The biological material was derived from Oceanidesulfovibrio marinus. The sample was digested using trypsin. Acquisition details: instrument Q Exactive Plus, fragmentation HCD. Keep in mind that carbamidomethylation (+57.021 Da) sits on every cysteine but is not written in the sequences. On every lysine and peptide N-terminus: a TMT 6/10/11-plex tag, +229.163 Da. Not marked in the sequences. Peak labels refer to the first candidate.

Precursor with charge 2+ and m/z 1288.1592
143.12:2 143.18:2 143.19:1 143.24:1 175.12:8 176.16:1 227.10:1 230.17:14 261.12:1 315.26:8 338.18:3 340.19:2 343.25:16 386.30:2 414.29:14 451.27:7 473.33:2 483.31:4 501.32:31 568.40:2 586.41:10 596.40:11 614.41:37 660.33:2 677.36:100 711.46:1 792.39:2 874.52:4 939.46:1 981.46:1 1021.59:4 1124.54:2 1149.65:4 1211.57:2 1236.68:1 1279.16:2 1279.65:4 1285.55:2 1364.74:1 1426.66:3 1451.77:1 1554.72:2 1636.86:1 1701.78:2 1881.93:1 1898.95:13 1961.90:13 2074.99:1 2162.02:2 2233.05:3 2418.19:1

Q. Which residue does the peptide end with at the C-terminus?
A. Arginine [R].

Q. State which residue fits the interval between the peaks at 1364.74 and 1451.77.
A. The distance between the peaks is 87.03, which fits the residue mass of serine (S), 87.03.

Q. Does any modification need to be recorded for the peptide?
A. No, there is none to report.

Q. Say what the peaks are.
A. 175.12 (y1), 338.18 (y2), 451.27 (y3), 677.36 (y5), 792.39 (y6), 939.46 (y7), 1124.54 (y9), 1211.57 (y10), 1426.66 (y12), 1554.72 (y13), 1701.78 (y14), 1961.90 (y16), 981.46 (y16++), 2074.99 (y17), 2162.02 (y18), 2233.05 (y19), 343.25 (b1), 414.29 (b2), 501.32 (b3), 614.41 (b4), 711.46 (b5), 874.52 (b6), 1021.59 (b7), 1149.65 (b8), 1236.68 (b9), 1364.74 (b10), 1451.77 (b11), 1636.86 (b13), 1898.95 (b15), 660.33 (y5-NH3), 483.31 (b3-H2O), 596.40 (b4-H2O), 1881.93 (b15-NH3), 315.26 (a1), 386.30 (a2), 473.33 (a3), 586.41 (a4), 1279.16 (precursor-H2O++), 1279.65 (precursor-NH3++), 227.10 (internal PE), 261.12 (internal PY), 340.19 (internal PEL), 230.17 (intact tag)

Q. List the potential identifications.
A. IASLPYFQSQSGQFDPELYR
ID confidence: firm, 99%

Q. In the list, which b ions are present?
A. b1, b2, b3, b4, b5, b6, b7, b8, b9, b10, b11, b13 and b15.

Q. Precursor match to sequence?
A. Error +3.1 ppm vs. calculated m/z 1288.1551.

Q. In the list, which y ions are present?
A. y1, y2, y3, y5, y6, y7, y9, y10, y12, y13, y14, y16, y17, y18 and y19.